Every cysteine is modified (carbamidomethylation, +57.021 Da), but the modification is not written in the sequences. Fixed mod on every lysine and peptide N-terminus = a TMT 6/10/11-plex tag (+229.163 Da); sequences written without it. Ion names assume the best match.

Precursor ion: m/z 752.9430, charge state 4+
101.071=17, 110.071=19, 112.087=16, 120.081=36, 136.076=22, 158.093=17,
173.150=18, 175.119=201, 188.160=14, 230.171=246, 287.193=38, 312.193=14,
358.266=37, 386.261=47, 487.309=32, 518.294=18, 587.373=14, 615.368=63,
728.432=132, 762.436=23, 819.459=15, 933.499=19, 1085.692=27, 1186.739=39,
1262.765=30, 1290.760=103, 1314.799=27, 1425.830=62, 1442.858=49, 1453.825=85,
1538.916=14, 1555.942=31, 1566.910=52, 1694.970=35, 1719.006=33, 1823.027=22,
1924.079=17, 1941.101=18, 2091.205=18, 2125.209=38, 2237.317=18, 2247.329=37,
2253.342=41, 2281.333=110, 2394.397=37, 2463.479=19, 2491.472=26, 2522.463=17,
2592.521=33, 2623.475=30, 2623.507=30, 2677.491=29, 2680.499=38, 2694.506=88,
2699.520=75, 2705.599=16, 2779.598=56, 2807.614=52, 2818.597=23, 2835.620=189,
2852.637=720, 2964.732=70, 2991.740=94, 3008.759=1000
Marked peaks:
3008.759  precursor
230.171  cleaved tag
175.119  y1
728.432  y6
2281.333  b14
1290.760  b8
1453.825  b9
615.368  b4
1425.830  y10-NH3
1566.910  b10
1442.858  y10
386.261  b2
2253.342  a14
1186.739  y8
287.193  b1
2247.329  y15
2394.397  y16
358.266  a2
120.081  imm F
1694.970  b11
1719.006  y12
2592.521  b17
487.309  b3
1555.942  y11
1262.765  a8
2623.507  y18
1314.799  y9
1085.692  y7
2491.472  b16
762.436  b5
1823.027  b12
136.076  imm Y
2463.479  a16
933.499  b7
518.294  y4
1924.079  b13
2522.463  y17
158.093  y1-NH3
101.071  imm Q
112.087  imm R-NH3
2705.599  b18
819.459  b6
312.193  int PLT
587.373  a4
1538.916  y11-NH3
Proposed sequence: GVTQFGNKYIQQTKPLTLER, probability 0.99
Modifications: only the fixed ones | Formula: C128[13C]12H229N32[15N]3O37 | Theoretical neutral mass: 3007.7427 Da | Protein match: Cleavage and polyadenylation specificity factor subunit 5 (NUDT21, O43809) | Location: 16-35 | Species: Homo sapiens | Neutral mass: 3007.743 Da

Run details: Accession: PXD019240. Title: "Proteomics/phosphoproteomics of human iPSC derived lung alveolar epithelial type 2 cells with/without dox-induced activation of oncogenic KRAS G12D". Species: Homo sapiens. Sample details: strain: iPSC line with NKX2-1 GFP and SFTPC tdTomato reporters; material: iPSC-derived alveolar epithelial type 2 cells; genotype: doxycycline-inducible KRAS G12D in AAVS1; extract: whole proteome; tmt mix: doxycycline vs vehicle. Proteolysis was carried out with trypsin. MS instrument: Q Exactive HF-X. Fragment peaks have been charge-reduced to 1+ wherever their charge could be determined.